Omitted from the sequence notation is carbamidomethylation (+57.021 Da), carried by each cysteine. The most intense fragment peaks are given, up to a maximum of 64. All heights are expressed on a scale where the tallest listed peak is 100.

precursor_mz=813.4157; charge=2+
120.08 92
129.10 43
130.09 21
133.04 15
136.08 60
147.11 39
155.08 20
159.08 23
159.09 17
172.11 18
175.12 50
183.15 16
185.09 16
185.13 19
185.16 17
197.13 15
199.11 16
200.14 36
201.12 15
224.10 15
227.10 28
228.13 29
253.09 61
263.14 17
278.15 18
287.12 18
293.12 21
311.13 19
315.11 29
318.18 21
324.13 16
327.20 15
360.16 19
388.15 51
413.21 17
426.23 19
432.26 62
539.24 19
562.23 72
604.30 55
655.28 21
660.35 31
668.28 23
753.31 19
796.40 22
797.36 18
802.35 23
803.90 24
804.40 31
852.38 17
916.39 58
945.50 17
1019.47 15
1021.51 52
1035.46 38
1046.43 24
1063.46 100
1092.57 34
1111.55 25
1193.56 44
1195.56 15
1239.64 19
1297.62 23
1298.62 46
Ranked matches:
- DHADSNIVIMLVGNK (90%)
Modifications: none
Molecular formula: C69H116N20O23S
Monoisotopic mass: 1624.8243 Da
Precursor mass error: -4.6 ppm
Cleavages seen: 5 of 14
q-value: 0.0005
Neutral mass: 1624.817 Da
Order not fixed by the main ion series: D1-H2, D4-V8, I9-V12, G13-N14
Assigned peaks: 129.10 = y1-H2O | 130.09 = y1-NH3 | 147.11 = y1 | 253.09 = b2 | 318.18 = y3 | 324.13 = b3 | 804.40 = precursor-H2O 2+ | 852.38 = b8

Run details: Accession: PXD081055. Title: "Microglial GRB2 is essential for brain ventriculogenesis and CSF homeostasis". Biological source: Mus musculus. Sample conditions: material: whole brain; genotype: wild type (Grb2 fl/fl control). Proteins were digested with trypsin. Acquisition details: instrument Q Exactive Plus, fragmentation HCD.